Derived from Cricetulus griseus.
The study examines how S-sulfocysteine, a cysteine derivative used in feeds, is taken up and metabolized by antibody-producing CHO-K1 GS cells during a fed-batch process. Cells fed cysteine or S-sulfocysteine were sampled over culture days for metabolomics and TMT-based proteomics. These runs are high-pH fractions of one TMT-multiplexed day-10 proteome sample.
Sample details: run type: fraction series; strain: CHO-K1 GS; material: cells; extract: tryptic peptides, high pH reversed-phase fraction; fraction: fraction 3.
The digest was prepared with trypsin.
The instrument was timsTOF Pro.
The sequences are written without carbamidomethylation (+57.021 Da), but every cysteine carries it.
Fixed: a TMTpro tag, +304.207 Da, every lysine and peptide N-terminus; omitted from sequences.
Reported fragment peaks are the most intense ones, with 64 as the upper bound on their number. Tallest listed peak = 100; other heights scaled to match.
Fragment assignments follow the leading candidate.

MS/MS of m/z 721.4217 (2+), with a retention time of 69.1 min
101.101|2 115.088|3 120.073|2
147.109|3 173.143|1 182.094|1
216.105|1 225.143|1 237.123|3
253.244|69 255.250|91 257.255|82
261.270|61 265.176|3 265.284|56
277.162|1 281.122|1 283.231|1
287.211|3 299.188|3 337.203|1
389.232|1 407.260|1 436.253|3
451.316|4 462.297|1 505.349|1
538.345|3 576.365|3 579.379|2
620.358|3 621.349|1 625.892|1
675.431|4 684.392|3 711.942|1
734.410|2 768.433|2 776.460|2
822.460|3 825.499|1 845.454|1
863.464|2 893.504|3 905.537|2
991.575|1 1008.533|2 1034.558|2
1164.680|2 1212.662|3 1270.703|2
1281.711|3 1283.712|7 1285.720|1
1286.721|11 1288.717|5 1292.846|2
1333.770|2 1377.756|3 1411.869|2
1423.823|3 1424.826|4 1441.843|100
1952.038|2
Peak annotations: 436.253 (b1) | 451.316 (y1) | 579.379 (y2) | 734.410 (b4) | 822.460 (y4) | 845.454 (b5-H2O) | 863.464 (b5) | 893.504 (y5)
Candidate sequences:
- MIANEQK | high, 90%
Modified residues: only the fixed ones | Molecular formula: C50[13C]14H110N12[15N]4O18S | Theoretical neutral mass: 1440.8256 Da | Precursor mass error: +2.3 ppm | Bonds covered: 6 of 6 | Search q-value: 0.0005 | Neutral mass: 1440.829 Da | Residues whose order the peaks leave open: none